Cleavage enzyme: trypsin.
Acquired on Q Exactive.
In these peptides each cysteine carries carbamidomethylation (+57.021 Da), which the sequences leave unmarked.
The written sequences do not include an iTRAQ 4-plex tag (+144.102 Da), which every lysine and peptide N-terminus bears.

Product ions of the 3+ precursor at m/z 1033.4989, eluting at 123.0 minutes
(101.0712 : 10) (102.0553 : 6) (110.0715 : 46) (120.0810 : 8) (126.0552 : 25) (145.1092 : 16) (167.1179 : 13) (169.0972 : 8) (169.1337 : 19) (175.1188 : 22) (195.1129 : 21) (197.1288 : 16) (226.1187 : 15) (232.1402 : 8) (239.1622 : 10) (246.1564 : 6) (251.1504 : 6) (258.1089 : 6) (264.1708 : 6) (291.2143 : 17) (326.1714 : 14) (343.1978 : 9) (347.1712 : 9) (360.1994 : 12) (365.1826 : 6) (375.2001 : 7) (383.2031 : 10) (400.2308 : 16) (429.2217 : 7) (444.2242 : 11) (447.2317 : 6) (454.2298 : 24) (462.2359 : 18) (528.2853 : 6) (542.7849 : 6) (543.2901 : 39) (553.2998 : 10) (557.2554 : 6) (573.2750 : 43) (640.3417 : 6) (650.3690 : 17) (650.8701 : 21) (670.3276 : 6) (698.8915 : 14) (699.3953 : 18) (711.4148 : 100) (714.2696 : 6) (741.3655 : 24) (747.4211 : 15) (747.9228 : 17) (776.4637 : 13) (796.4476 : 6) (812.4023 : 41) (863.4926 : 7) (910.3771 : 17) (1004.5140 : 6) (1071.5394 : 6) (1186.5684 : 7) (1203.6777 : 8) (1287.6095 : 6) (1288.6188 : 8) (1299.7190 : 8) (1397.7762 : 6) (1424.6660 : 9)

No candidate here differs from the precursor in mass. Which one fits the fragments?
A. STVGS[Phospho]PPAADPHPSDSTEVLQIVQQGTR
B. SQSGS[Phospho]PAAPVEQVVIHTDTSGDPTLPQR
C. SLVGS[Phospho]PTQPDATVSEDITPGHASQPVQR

B, i.e. SQSGS[Phospho]PAAPVEQVVIHTDTSGDPTLPQR.

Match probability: 98%
Peak identities: 711.4148 [y6] | 110.0715 [imm H] | 573.2750 [b5-H3PO4] | 812.4023 [b8-H3PO4] | 741.3655 [b7-H3PO4] | 454.2298 [internal-PVEQ] | 175.1188 [y1] | 169.1337 [internal-PV-CO] | 910.3771 [b8] | 145.1092 [cleaved tag] | 197.1288 [internal-PV] | 400.2308 [y3] | 226.1187 [internal-PQ] | 326.1714 [internal-PVE] | 360.1994 [b2] | 101.0712 [imm Q] | 383.2031 [y3-NH3] | 553.2998 [internal-PVEQV] | 1424.6660 [y13] | 232.1402 [b1] | 1288.6188 [y12 13C] | 169.0972 [internal-PA] | 1186.5684 [y11] | 429.2217 [b3-H2O] | 251.1504 [internal-IH] | 670.3276 [b6-H3PO4] | 102.0553 [imm E] | 1287.6095 [y12] | 258.1089 [internal-EQ] | 1071.5394 [y10] | 447.2317 [b3]